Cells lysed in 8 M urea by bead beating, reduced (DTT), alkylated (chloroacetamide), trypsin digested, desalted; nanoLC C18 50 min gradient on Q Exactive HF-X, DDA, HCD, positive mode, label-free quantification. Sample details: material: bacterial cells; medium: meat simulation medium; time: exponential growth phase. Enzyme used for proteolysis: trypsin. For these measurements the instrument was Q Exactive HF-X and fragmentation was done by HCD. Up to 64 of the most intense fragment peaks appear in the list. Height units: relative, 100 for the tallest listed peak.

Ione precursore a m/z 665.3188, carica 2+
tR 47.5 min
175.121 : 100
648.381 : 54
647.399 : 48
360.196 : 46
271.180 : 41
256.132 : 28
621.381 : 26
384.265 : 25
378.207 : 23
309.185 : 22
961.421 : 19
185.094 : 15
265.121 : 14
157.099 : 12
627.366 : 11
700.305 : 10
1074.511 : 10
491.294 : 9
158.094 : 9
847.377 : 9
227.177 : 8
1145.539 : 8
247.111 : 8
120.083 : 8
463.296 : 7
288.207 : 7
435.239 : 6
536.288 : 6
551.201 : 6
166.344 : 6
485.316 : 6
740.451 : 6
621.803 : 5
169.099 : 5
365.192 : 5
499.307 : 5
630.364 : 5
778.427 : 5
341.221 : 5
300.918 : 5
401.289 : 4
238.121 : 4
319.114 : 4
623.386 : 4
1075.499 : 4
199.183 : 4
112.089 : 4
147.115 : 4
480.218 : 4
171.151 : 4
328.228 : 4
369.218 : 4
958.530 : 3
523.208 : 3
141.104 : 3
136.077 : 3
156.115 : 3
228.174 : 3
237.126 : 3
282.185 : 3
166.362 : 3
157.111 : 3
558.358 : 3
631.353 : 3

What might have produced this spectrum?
{"SPALNFGYN(+0.98)SMK": 0.98}

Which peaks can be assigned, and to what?
| m/z | ion |
|---|---|
| 120.083 | F immonium |
| 136.077 | Y immonium |
| 147.115 | y1 |
| 157.099 | a2 |
| 185.094 | b2 |
| 238.121 | b3-H2O |
| 256.132 | b3 |
| 282.185 | int(PAL) |
| 341.221 | a4 |
| 365.192 | y3 |
| 369.218 | b4 |
| 480.218 | y4 |
| 621.803 | y11²⁺ |
| 700.305 | y6 |
| 847.377 | y7 |
| 961.421 | y8 |
| 1074.511 | y9 |
| 1145.539 | y10 |

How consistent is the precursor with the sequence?
The m/z calculates to 665.3108, so the error is +12.0 ppm.

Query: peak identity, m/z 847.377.
Peak at m/z 847.377, assigned y7: the last 7 residues (FGYNSMK), charge 1+.

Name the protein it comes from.
Small ribosomal subunit protein uS12 (rpsL, A0AB35G0L6, Leuconostoc gelidum), residues 21 to 32.